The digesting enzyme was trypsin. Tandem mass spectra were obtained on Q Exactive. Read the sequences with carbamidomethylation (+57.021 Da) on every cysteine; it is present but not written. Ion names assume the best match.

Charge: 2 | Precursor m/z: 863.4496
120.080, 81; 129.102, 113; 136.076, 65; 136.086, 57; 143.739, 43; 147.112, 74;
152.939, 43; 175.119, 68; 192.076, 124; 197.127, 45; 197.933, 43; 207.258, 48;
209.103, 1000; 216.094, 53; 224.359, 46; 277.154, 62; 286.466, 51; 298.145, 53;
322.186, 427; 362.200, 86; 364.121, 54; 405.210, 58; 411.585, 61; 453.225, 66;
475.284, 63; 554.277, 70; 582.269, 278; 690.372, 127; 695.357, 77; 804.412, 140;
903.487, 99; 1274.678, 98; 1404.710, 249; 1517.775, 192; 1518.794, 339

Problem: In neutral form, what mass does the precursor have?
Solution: Result 1724.885 Da; calc: (m/z − 1.00728) × 2.

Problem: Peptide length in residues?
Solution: A total of 16 residues.

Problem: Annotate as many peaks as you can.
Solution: y1 +K (147.11); y3 +SQ (362.20); y4 +I (475.28); y7 +GGT (690.37); y8 +N (804.41); y9 +V (903.49); y13 (1404.71); y14 +I (1517.78); b2 +AH (209.10); b3 +I (322.19); b4 +M (453.23); b5 +E (582.27); b6 +I (695.36); y1-H2O (129.10); SQ internal (216.09)

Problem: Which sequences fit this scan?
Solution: AHIMEIQVNGGTISQK
Posterior probability: 99%

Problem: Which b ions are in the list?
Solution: b2, b3, b4, b5 and b6.

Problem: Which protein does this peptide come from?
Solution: RP-L3e (MEDL_31145, A0A8S3S6J4), residues 178 to 193 (not unique: other genes encoding it, 1).

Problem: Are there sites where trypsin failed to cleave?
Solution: None were missed.